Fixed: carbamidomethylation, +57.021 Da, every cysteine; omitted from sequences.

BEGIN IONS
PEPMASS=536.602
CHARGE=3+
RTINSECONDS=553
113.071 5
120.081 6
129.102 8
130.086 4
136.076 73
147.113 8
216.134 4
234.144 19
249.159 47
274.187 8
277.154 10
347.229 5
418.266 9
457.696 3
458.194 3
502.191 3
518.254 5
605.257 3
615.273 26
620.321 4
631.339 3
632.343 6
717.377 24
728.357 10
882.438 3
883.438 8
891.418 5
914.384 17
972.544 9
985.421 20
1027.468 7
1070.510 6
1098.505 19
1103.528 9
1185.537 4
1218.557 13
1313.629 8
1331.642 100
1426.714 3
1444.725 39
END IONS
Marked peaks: 147.113 (y1 +K); 234.144 (y2 +S); 347.229 (y3 +L); 418.266 (y4 +A); 620.321 (y6 +SD); 717.377 (y7 +P); 1103.528 (y10 +RDD); 1218.557 (y11 +D); 1331.642 (y12 +L); 1444.725 (y13 +L); 277.154 (b2 +YL); 891.418 (b7); 129.102 (y1-H2O); 130.086 (y1-NH3); 216.134 (y2-H2O); 1313.629 (y12-H2O); 1426.714 (y13-H2O); 249.159 (a2); 502.191 (internal DRDD); 136.076 (immonium Y)
Proposed sequence: YLLDRDDPSDALSK
Estimated confidence: very high
Modified residues: none; Intensity explained: 70%; Backbone bonds with an ion: 10 of 13; Residues whose order the peaks leave open: R5-D7, S9-D10

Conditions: Cell line proteomes, deep-scale with peptide fractionation; LC-MS/MS on an Orbitrap Fusion Lumos; reanalysed with MaxQuant. The protein sample was treated with trypsin for digestion. These spectra were measured on Orbitrap Fusion Lumos.